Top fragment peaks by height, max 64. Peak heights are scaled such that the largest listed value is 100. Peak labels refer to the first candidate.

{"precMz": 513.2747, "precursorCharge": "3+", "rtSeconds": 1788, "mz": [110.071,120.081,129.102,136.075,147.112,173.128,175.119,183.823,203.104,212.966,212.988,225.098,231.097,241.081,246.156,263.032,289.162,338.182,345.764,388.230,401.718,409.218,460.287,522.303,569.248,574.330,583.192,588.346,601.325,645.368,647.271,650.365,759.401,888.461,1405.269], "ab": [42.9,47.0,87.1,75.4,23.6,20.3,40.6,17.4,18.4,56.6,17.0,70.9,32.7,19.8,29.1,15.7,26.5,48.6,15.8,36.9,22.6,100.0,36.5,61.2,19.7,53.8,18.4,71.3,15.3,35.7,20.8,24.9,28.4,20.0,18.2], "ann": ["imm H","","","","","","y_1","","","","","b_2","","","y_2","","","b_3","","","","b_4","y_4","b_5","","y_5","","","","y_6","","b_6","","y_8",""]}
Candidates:
#1 SHLAIQENANTLAR (99%)
Elemental formula: C64H108N22O22 | Precursor error: +0.9 ppm | Intensity explained: 44% | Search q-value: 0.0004 | From protein: Fructose-bisphosphate aldolase B (ALDOB, Q3T0S5) | Organism: Bos taurus | Specificity: one end was not made by the enzyme

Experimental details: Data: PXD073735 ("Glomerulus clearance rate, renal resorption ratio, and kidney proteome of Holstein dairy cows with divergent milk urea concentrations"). organism=Bos taurus. Sample details: strain: German Holstein; material: kidney cortex and medulla; medium: total mixed ration, 15% crude protein. The proteins underwent trypsin digestion. The spectra were recorded on Q Exactive HF.